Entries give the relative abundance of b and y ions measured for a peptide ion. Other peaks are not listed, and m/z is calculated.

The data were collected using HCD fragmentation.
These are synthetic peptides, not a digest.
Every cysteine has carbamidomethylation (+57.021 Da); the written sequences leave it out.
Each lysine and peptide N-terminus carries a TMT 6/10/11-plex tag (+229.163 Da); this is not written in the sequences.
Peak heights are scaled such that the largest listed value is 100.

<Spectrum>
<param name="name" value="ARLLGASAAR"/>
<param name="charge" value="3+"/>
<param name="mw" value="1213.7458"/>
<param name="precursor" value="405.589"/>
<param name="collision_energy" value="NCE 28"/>
<peaks>
<pt mz="175.119" intensity="77" annotation="y1"/>
<pt mz="202.616" intensity="3" annotation="y4++"/>
<pt mz="229.158" intensity="43" annotation="b2++"/>
<pt mz="238.135" intensity="3" annotation="y5++"/>
<pt mz="246.156" intensity="5" annotation="y2"/>
<pt mz="266.646" intensity="2" annotation="y6++"/>
<pt mz="285.700" intensity="8" annotation="b3++"/>
<pt mz="301.207" intensity="3" annotation="b1"/>
<pt mz="317.193" intensity="13" annotation="y3"/>
<pt mz="323.188" intensity="3" annotation="y7++"/>
<pt mz="342.242" intensity="8" annotation="b4++"/>
<pt mz="370.753" intensity="7" annotation="b5++"/>
<pt mz="404.225" intensity="47" annotation="y4"/>
<pt mz="449.787" intensity="31" annotation="b7++"/>
<pt mz="457.780" intensity="2" annotation="y9++"/>
<pt mz="475.262" intensity="22" annotation="y5"/>
<pt mz="485.306" intensity="100" annotation="b8++"/>
<pt mz="520.824" intensity="98" annotation="b9++"/>
<pt mz="532.284" intensity="85" annotation="y6"/>
<pt mz="645.368" intensity="14" annotation="y7"/>
<pt mz="758.452" intensity="8" annotation="y8"/>
<pt mz="969.604" intensity="2" annotation="b8"/>
</peaks>
</Spectrum>

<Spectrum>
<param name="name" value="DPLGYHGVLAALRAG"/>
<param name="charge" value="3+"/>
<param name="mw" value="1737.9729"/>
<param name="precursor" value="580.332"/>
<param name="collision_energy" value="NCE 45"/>
<peaks>
<pt mz="147.076" intensity="1" annotation="y2"/>
<pt mz="303.178" intensity="6" annotation="y3"/>
<pt mz="345.197" intensity="96" annotation="b1"/>
<pt mz="414.259" intensity="1" annotation="y9++"/>
<pt mz="416.262" intensity="5" annotation="y4"/>
<pt mz="442.250" intensity="20" annotation="b2"/>
<pt mz="456.742" intensity="15" annotation="b6++"/>
<pt mz="482.788" intensity="2" annotation="y10++"/>
<pt mz="485.253" intensity="24" annotation="b7++"/>
<pt mz="487.299" intensity="10" annotation="y5"/>
<pt mz="534.787" intensity="5" annotation="b8++"/>
<pt mz="555.334" intensity="24" annotation="b3"/>
<pt mz="558.336" intensity="27" annotation="y6"/>
<pt mz="591.329" intensity="3" annotation="b9++"/>
<pt mz="612.355" intensity="100" annotation="b4"/>
<pt mz="671.420" intensity="32" annotation="y7"/>
<pt mz="770.488" intensity="16" annotation="y8"/>
<pt mz="775.419" intensity="54" annotation="b5"/>
<pt mz="827.510" intensity="50" annotation="y9"/>
<pt mz="964.569" intensity="6" annotation="y10"/>
<pt mz="1184.653" intensity="1" annotation="y12"/>
</peaks>
</Spectrum>

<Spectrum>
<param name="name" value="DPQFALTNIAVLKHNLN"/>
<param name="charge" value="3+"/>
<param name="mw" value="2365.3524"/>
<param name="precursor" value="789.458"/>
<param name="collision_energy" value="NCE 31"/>
<peaks>
<pt mz="345.197" intensity="14" annotation="b1"/>
<pt mz="427.756" intensity="2" annotation="y5++"/>
<pt mz="484.298" intensity="4" annotation="y6++"/>
<pt mz="497.247" intensity="12" annotation="y4"/>
<pt mz="533.832" intensity="4" annotation="y7++"/>
<pt mz="569.351" intensity="6" annotation="y8++"/>
<pt mz="570.308" intensity="6" annotation="b3"/>
<pt mz="625.893" intensity="1" annotation="y9++"/>
<pt mz="682.914" intensity="3" annotation="y10++"/>
<pt mz="717.377" intensity="6" annotation="b4"/>
<pt mz="733.438" intensity="3" annotation="y11++"/>
<pt mz="788.414" intensity="19" annotation="b5"/>
<pt mz="789.980" intensity="100" annotation="y12++"/>
<pt mz="854.505" intensity="12" annotation="y5"/>
<pt mz="901.498" intensity="9" annotation="b6"/>
<pt mz="935.564" intensity="17" annotation="b13++"/>
<pt mz="967.589" intensity="10" annotation="y6"/>
<pt mz="1002.546" intensity="5" annotation="b7"/>
<pt mz="1004.093" intensity="2" annotation="b14++"/>
<pt mz="1011.589" intensity="3" annotation="y16++"/>
<pt mz="1066.657" intensity="6" annotation="y7"/>
<pt mz="1116.589" intensity="7" annotation="b8"/>
<pt mz="1137.694" intensity="10" annotation="y8"/>
<pt mz="1229.673" intensity="2" annotation="b9"/>
<pt mz="1300.710" intensity="2" annotation="b10"/>
</peaks>
</Spectrum>